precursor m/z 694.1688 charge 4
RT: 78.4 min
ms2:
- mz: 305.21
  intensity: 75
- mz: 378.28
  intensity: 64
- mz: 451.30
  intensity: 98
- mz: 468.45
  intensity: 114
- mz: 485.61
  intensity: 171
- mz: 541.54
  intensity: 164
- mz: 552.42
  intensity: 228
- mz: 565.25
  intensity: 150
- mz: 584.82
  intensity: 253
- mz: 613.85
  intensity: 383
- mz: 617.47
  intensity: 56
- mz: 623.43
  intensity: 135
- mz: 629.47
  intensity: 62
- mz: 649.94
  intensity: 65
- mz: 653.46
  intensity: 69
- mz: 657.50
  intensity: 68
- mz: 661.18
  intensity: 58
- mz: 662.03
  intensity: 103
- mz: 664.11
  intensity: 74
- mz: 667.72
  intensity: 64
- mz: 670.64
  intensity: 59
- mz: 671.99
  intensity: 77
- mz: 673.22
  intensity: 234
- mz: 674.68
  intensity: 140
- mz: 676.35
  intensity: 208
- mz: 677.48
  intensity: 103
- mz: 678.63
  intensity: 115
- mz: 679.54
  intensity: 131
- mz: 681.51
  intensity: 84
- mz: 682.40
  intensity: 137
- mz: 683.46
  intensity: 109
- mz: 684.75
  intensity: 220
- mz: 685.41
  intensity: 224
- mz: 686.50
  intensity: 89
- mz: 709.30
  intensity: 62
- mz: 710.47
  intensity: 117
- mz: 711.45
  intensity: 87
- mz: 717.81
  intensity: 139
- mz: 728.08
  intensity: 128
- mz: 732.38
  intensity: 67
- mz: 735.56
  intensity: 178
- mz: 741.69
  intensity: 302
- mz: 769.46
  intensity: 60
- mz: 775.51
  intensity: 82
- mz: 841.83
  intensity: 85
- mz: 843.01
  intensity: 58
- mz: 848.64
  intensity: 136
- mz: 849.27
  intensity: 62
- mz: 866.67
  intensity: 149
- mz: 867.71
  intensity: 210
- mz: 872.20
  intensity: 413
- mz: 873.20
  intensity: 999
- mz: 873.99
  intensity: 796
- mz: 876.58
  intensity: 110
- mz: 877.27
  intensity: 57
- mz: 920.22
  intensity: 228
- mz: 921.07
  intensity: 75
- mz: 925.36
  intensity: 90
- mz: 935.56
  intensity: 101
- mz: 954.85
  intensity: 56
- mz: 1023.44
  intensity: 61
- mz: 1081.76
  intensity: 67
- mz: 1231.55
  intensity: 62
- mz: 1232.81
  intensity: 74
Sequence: [TMTpro]-TK[TMTpro]SPK[TMTpro]PAESPQSATK[TMTpro] (very strong)
Modified residues: a TMTpro tag on the N-terminus, a TMTpro tag on K2, a TMTpro tag on K5 and a TMTpro tag on K15 | Chemical formula: C98[13C]28H213N23[15N]8O36 | Share of listed intensity explained: 28% | From protein: Zinc finger protein 318 (ZNF318, Q5VUA4) | Residues: 1035-1049 | Organism: Homo sapiens | Neutral mass: 2772.646 Da | Order not shown by the fragments: T1-K5, P6-S9, P10-Q11
Peak assignments: 451.30 [y1], 552.42 [y2], 623.43 [y3], 710.47 [y4], 935.56 [y6], 468.45 [y6++], 728.08 [b5++], 920.22 [b9++], 613.85 [b9+++], 741.69 [b13+++], 775.51 [b14+++], 378.28 [a1], 584.82 [y11+++ or b8+++], 867.71 [b8-H2O++ or y11-H2O++], 876.58 [y11++ or b8++], 925.36 [y12++ or b3]

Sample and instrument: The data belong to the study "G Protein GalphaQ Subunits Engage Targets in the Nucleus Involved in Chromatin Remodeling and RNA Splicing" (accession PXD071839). The sample was prepared from Homo sapiens. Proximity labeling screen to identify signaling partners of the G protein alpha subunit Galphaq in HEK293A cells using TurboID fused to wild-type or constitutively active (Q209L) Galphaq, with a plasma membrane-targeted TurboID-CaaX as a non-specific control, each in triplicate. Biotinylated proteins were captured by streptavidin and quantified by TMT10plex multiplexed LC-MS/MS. Sample details: strain: HEK293A; material: cells; extract: streptavidin pulldown of biotinylated proteins; multiplexed conditions: Galphaq(Q209L)-TurboID, Galphaq(wild type)-TurboID, TurboID-CaaX control. Protein cleavage by trypsin. Instrument and fragmentation method: Orbitrap Fusion, CID. The fragment scans are low resolution (about ±0.5 m/z).